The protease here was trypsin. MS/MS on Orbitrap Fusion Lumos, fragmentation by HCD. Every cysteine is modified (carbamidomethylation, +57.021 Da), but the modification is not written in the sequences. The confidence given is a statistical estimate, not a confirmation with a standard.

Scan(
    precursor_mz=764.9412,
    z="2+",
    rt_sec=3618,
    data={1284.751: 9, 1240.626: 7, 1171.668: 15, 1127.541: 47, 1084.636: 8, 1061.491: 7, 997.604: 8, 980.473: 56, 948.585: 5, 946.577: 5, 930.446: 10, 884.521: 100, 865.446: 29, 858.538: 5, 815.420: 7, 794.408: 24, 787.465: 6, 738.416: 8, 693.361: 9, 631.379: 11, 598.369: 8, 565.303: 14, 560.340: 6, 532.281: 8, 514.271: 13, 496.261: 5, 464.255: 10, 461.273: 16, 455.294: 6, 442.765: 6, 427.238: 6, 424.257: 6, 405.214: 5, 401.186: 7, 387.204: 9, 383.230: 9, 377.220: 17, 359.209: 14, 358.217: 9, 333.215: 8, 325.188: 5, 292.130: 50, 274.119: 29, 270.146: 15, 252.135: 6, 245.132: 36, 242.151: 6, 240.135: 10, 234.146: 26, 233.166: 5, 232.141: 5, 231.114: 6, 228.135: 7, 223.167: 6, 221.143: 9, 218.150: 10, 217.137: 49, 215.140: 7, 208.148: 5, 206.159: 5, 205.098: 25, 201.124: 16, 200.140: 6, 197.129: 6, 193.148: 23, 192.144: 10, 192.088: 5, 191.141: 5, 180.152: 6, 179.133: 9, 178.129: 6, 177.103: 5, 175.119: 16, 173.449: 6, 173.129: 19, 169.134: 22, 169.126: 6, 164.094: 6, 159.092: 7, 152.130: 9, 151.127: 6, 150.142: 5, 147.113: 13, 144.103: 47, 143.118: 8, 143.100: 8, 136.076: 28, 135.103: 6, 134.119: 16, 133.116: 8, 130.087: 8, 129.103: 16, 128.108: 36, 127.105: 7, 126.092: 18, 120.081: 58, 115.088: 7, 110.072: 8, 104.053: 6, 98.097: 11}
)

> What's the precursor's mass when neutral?
In daltons, 1527.868, from (m/z − 1.00728) × 2.

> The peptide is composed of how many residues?
Length: 15 residues.

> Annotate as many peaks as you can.
- 104.053: imm(M)
- 129.103: y1-H2O
- 130.087: y1-NH3
- 147.113: y1
- 217.137: a2
- 228.135: internal GVA
- 245.132: b2
- 325.188: internal PGVA
- 358.217: b3
- 424.257: internal PGVAV
- 427.238: b4-H2O
- 442.765: y9++
- 461.273: y4
- 514.271: b5-H2O
- 532.281: b5
- 560.340: y5
- 631.379: y6
- 787.465: y8
- 884.521: y9
- 997.604: y10
- 1084.636: y11
- 1171.668: y12
- 1284.751: y13

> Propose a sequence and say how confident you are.
#1 IMLSSLPGVAVSQVK - confident